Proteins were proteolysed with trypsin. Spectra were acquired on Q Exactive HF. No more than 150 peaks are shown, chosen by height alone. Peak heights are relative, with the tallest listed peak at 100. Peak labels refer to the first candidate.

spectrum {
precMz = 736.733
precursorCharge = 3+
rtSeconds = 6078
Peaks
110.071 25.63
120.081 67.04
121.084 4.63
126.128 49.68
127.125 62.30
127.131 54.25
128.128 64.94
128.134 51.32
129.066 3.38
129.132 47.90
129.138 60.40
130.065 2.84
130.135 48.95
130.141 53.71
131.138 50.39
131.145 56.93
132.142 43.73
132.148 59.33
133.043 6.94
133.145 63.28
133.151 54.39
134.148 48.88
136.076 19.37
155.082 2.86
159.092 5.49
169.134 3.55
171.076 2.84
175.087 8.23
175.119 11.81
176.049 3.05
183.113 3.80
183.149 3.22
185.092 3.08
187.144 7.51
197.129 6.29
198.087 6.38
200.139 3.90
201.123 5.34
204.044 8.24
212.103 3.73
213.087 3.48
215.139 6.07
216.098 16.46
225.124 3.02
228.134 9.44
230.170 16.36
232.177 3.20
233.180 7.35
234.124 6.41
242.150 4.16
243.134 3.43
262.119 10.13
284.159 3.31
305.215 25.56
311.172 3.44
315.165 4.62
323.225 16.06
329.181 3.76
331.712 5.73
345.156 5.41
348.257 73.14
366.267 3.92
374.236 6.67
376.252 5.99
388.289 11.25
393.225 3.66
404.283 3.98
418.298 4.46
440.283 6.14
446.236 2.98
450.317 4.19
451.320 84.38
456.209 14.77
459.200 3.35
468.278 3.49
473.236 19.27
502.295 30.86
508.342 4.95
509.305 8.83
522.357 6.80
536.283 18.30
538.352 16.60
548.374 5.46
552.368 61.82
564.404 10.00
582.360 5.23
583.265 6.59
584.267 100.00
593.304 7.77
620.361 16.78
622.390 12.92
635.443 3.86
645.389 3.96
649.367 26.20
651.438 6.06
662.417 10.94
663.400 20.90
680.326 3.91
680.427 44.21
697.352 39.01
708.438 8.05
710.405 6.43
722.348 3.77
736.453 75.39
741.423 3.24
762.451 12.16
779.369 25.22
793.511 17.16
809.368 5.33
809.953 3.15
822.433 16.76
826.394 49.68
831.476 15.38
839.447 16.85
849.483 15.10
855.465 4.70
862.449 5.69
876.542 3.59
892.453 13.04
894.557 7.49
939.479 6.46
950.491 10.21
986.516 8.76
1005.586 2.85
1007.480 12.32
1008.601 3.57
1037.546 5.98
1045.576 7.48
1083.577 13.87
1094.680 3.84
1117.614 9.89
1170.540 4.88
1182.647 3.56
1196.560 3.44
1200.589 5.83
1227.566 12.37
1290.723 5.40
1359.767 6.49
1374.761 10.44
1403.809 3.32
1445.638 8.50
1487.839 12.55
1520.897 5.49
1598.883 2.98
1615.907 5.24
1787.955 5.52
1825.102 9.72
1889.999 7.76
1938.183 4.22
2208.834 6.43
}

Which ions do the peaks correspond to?
ion	m/z
y1	451.32
y2	552.37
y3	680.43
y4	793.51
y5	894.56
y6	1008.60
b1	456.21
b2	584.27
b3	697.35
b4	826.39
b5	939.48
b7	1200.59
y3-18	662.42
y3-17	663.40
y3-18^2	331.71
y5-18	876.54
b3-17	680.33
b4-17	809.37
internal NTL-18	311.17
internal NTL	329.18
immonium F	120.08
intact tag	305.22
reporter ion	126.13
reporter ion	127.13
reporter ion	127.13
reporter ion	128.13
reporter ion	128.13
reporter ion	129.13
reporter ion	129.14
reporter ion	130.14
reporter ion	130.14
reporter ion	131.14
reporter ion	131.15
reporter ion	132.14
reporter ion	132.15
reporter ion	133.15
reporter ion	133.15
reporter ion	134.15
immonium F iso1	121.08

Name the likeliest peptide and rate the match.
(+304.21)-C(+47.98)QLEINFNTLQTK(+304.21)
Estimated confidence: probable
Other possibilities: n/a